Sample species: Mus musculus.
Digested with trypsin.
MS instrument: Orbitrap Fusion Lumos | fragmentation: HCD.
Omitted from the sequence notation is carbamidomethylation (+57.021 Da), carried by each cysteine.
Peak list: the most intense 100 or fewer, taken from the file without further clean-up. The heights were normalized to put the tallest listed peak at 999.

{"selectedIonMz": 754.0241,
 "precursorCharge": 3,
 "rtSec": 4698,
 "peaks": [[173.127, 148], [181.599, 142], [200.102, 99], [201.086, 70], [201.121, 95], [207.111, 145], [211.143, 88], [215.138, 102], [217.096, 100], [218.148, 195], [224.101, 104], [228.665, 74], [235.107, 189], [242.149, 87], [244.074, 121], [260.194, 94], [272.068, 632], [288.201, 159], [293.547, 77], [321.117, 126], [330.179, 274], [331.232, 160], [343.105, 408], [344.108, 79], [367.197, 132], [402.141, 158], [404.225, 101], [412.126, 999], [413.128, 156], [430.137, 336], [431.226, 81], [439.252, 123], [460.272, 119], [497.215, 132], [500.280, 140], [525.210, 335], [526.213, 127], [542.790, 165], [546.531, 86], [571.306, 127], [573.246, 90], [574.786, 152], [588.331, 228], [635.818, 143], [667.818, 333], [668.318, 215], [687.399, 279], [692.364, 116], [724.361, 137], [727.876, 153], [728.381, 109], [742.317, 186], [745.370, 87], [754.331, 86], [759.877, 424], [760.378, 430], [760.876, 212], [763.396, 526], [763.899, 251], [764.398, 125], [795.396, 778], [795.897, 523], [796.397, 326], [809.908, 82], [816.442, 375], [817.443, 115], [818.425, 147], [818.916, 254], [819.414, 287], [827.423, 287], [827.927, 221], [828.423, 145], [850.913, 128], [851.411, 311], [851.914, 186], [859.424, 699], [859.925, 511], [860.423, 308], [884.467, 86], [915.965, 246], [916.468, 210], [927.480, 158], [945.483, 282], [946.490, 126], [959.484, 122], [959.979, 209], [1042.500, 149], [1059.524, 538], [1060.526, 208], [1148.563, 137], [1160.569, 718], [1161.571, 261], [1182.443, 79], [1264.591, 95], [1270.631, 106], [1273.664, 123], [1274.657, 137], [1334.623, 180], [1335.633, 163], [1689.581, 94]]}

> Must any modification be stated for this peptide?
Affirmative: cyclisation to pyroglutamate on the N-terminus and oxidation on M18.

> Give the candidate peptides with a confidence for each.
  [Gln->pyro-Glu]-QCASLQAAIADAEQRGEM[Oxidation]ALK | very strong, 98%

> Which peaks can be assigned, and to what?
260.19: y2+; 331.23: y3+; 1148.56: y10+; 574.79: y10++; 1334.62: y12+; 667.82: y12++; 724.36: y13++; 759.88: y14++; 795.40: y15++; 859.42: y16++; 915.97: y17++; 959.48: y18++; 272.07: b2+; 343.11: b3+; 430.14: b4+; 742.32: b7+; 1059.52: y9-H2O+; 542.79: y10-CH4SO++; 1270.63: y12-CH4SO+; 635.82: y12-CH4SO++; 692.36: y13-CH4SO++; 727.88: y14-CH4SO++; 763.40: y15-CH4SO++; 827.42: y16-CH4SO++; 850.91: y16-NH3++; 927.48: y18-CH4SO++; 412.13: b4-H2O+; 525.21: b5-H2O+; 244.07: a2+; 402.14: a4+; 173.13: SL-CO internal; 200.10: QA internal; 201.09: AE internal; 201.12: SL internal; 242.15: LQ internal; 344.11: b3+ iso1; 413.13: b4-H2O+ iso1; 526.21: b5-H2O+ iso1; 668.32: y12++ iso1; 728.38: y14-CH4SO++ iso1; 760.38: y14++ iso1; 760.88: y14++ iso2; 763.90: y15-CH4SO++ iso1; 764.40: y15-CH4SO++ iso2; 795.90: y15++ iso1; 796.40: y15++ iso2; 827.93: y16-CH4SO++ iso1; 828.42: y16-CH4SO++ iso2; 859.93: y16++ iso1; 860.42: y16++ iso2; 916.47: y17++ iso1; 959.98: y18++ iso1; 1060.53: y9-H2O+ iso1; 1335.63: y12+ iso1

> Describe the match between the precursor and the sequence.
The expected m/z is 754.0281, making the error -5.3 ppm.

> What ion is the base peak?
Peak m/z 412.126 -> b4-H2O+: the first 4 residues (QCAS), charge 1+ after loss of water.